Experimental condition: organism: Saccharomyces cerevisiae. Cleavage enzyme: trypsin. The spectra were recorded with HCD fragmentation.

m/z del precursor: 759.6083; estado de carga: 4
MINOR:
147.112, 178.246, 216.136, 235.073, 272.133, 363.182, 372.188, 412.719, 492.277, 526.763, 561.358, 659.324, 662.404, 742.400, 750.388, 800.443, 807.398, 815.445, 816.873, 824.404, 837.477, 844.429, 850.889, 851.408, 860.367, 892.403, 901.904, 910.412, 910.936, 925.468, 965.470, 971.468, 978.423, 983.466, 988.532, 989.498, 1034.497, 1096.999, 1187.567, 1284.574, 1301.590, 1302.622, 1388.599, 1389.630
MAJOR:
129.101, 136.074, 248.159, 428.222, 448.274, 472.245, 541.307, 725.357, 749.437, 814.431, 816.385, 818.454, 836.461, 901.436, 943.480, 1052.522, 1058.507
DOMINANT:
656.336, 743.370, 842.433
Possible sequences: not identified
Measured neutral mass: 3034.404 Da